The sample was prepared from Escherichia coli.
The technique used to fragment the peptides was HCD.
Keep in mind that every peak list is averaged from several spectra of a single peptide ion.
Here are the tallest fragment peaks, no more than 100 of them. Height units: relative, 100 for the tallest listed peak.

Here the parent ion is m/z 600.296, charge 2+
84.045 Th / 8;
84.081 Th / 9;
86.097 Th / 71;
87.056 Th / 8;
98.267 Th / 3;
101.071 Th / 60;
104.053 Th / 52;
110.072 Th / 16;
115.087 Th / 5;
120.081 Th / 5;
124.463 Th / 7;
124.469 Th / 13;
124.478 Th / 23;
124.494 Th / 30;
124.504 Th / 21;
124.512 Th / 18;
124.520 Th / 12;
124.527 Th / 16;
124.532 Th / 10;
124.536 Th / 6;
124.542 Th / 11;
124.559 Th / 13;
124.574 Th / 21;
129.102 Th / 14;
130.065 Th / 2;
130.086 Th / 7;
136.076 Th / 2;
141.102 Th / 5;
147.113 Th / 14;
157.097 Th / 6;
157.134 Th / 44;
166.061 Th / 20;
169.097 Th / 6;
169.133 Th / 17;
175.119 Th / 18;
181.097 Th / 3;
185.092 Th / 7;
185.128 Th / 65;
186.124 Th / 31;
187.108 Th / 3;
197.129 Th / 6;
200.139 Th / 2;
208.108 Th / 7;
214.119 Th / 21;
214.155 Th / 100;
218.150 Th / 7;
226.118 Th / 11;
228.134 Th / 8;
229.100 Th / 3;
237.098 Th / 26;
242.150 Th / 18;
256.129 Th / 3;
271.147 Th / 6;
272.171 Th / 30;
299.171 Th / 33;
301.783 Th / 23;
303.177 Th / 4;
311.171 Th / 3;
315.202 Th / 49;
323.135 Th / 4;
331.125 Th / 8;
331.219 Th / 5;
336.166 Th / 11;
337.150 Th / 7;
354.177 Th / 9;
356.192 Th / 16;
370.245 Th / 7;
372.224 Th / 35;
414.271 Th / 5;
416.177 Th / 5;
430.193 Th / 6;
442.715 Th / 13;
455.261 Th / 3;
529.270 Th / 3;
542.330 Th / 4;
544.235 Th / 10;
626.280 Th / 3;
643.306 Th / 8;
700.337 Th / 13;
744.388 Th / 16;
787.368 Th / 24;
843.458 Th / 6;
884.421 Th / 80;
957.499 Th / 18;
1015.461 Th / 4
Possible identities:
1. LAMPSGNQEPR [0.99]
Mods: none
Molecular formula: C49H82N16O17S
Calculated monoisotopic mass: 1198.5765 Da
Matched intensity: 36%
Bond coverage: 7 of 10
Protein: Protein YmiA (ymiA, P0CB62)
Residues: 3-13
Order not fixed by the main ion series: L1-A2, G6-N7, Q8-E9
Fragment assignments: imm E-H2O (84.045); imm L/I (86.097); imm N (87.056); imm Q (101.071); imm M (104.053); a(2) (157.134); y(1) (175.119); b(2) (185.128); y(2) (272.171); y(8)^2+ (442.715); y(4) (529.270); y(6) (700.337); y(7) (787.368); y(8) (884.421); y(9) (1015.461)